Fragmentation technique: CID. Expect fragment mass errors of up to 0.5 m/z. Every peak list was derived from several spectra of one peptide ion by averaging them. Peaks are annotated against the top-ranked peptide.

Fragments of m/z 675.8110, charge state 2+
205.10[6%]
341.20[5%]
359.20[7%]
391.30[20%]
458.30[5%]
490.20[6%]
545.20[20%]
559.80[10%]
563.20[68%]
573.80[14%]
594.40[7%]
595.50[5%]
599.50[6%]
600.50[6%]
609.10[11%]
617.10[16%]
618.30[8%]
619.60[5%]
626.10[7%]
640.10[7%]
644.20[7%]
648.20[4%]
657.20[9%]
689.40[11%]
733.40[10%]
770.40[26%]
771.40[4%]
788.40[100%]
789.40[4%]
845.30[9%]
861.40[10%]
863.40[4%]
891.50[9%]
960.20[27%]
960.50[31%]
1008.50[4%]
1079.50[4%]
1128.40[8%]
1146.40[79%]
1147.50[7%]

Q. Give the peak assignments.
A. 205.10 (y1 +W) | 391.30 (y2 +W) | 563.20 (y4 +GD) | 733.40 (y6 +AV) | 861.40 (y7 +Q) | 1008.50 (y8 +M[Oxidation]) | 1079.50 (y9 +A) | 490.20 (b5) | 689.40 (b7 +QA) | 788.40 (b8 +V) | 845.30 (b9 +G) | 960.50 (b10 +D) | 1146.40 (b11 +W) | 545.20 (y4-18) | 644.20 (y5-18) | 770.40 (b8-18) | 1128.40 (b11-18) | 789.40 (b8+i) | 1147.50 (b11+i)

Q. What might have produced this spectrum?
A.
1. VATAM[Oxidation]QAVGDWW	almost certain, 99%

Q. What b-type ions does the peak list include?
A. b5, b7, b8, b9, b10 and b11.

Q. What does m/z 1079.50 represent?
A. The peak at m/z 1079.50 is the ion y9, which here means the last 9 residues (AMQAVGDWW), charge 1+.

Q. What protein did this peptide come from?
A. NADP-specific glutamate dehydrogenase (gdh1, P78804), residues 440 to 451.

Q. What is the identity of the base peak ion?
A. m/z 788.40 is assigned as b8, that is, the first 8 residues (VATAMQAV), charge 1+.